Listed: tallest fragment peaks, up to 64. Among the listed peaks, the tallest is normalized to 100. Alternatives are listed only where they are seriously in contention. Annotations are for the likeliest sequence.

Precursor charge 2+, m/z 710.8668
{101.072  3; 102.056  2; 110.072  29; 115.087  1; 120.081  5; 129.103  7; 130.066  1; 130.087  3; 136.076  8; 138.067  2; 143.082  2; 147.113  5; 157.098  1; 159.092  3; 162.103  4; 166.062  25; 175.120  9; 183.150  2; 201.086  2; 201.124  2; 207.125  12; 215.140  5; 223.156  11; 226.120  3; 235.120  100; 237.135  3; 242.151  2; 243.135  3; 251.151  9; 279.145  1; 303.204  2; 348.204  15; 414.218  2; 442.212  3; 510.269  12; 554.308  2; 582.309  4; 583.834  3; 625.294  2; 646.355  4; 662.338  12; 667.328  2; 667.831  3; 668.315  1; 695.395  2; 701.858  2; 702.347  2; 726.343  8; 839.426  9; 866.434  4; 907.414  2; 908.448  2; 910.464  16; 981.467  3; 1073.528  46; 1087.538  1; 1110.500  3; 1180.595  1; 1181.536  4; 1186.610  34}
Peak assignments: 175.120 -> y1; 510.269 -> y4; 625.294 -> y5; 726.343 -> y6; 839.426 -> y7; 910.464 -> y8; 1073.528 -> y9; 1186.610 -> y10; 662.338 -> y11^2; 235.120 -> b2; 348.204 -> b3; 582.309 -> b5; 695.395 -> b6; 207.125 -> a2; 554.308 -> a5; 701.858 -> prec-H2O^2; 702.347 -> prec-NH3^2; 215.140 -> internal IT; 223.156 -> internal HI-CO; 251.151 -> internal HI; 110.072 -> immonium H; 136.076 -> immonium Y
Peptide: PHIYAITDTAYR (confidence 0.99)
Modifications: none
Elemental formula: C65H97N17O19
Theoretical neutral mass: 1419.7147 Da
Precursor mass error: +3.1 ppm
Explained intensity: 74%
Protein match: Myosin-9 (MYH9, P35579)
Protein positions: 148-159
Protein's organism: Homo sapiens
Measured neutral mass: 1419.719 Da

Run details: Sample: Homo sapiens. The sample: material: cells; extract: HLA class I bound peptides (immunoprecipitation); fraction: SCX fraction 3. Peptides were fragmented with HCD.